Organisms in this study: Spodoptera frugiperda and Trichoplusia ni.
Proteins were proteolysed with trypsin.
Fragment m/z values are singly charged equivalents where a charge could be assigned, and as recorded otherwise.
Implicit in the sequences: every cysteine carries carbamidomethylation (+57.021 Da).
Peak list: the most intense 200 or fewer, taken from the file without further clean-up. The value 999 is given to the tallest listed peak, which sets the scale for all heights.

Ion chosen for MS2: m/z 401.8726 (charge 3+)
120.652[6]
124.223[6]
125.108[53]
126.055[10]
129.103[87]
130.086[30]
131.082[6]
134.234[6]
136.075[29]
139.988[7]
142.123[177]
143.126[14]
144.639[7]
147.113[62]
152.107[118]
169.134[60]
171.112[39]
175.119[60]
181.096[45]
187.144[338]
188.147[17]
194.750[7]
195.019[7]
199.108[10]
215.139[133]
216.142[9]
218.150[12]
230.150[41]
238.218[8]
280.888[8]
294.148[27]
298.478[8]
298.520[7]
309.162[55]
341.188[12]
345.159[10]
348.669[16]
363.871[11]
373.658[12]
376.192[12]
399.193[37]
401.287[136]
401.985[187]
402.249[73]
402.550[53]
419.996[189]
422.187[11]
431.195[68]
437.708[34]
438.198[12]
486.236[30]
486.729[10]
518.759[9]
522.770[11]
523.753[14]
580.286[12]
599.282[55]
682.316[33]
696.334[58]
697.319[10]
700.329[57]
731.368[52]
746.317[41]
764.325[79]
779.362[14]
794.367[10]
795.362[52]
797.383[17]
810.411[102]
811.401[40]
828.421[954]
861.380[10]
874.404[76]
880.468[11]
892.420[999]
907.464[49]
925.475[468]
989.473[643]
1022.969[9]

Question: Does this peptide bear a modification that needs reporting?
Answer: Yes, the peptide has oxidation on M9.

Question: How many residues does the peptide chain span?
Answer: Length: 10 residues.

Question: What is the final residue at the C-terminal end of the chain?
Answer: Lysine (K)

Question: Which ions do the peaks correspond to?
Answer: y1 +K at 147.11, y2 +M[Oxidation] at 294.15, y6 at 795.36, y7 +P at 892.42, y8 +P at 989.47, b2 +LT at 215.14, y1-H2O at 129.10, y1-NH3 at 130.09, y2-CH4SO at 230.15, y6-CH4SO at 731.37, y7-CH4SO at 828.42, y7-H2O at 874.40, y7-H2O²⁺ at 437.71, y7-NH3²⁺ at 438.20, y8-CH4SO at 925.48, y8-H2O²⁺ at 486.24, y8-NH3²⁺ at 486.73, a2 at 187.14, internal-TP-CO at 171.11, internal-TP-H2O at 181.10, internal-TP at 199.11, internal-PSREE at 599.28, internal-PPSREE at 696.33, internal-PSREEM[Oxidation] at 746.32, a2 M+1 at 188.15, b2 M+1 at 216.14

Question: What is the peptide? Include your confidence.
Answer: LTPPSREEM[Oxidation]K [0.99]

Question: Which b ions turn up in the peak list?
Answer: b2.

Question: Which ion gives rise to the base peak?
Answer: The peak at m/z 892.420 is assigned to y7, which represents the last 7 residues (PSREEMK), charge 1+.

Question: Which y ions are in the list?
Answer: y1, y2, y6, y7 and y8.